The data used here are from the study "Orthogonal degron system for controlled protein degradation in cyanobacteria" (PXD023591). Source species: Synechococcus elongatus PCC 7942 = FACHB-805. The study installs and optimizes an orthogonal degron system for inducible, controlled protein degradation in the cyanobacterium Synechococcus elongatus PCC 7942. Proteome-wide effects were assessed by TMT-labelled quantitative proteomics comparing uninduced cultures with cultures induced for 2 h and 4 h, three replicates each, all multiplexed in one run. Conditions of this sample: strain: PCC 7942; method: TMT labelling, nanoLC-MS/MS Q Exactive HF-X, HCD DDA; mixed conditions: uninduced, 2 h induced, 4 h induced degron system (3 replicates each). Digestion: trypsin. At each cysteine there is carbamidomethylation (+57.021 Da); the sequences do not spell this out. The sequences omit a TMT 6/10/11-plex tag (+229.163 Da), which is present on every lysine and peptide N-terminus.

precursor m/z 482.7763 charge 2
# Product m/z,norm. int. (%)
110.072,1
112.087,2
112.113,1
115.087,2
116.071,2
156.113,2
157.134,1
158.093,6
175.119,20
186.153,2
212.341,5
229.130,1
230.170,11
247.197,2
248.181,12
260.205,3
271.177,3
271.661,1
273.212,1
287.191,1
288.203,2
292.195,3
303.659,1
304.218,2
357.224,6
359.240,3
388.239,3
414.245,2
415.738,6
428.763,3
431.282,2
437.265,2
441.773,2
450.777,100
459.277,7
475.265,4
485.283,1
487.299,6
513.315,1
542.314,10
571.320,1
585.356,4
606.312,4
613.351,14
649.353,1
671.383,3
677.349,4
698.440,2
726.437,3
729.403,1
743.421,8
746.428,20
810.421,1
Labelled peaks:
parent-64^2+ 450.777
y1 175.119
b5-64 613.351
tag ion 230.170
b4-64 542.314
b3 459.277
y1-17 158.093
b5 677.349
b4 606.312
y2-17 271.177
y3 359.240
b6-64 726.437
b2 388.239
a3 431.282
y2 288.203
imm R-17 112.087
a5 649.353
y5-64 513.315
b1 287.191
Match: GTAM(+15.99)ALR, probability 0.99
PTMs: oxidation on M4; Chemical formula: C37[13C]4H74N11[15N]O12S; Precursor error: +0.6 ppm; Bond coverage: 6 of 6; Protein match: Small ribosomal subunit protein uS7 (rpsG, Q31PV3); Residues: 96-102; Protein's organism: Synechococcus elongatus; Measured neutral mass: 963.538 Da; Residues the ladder does not order: none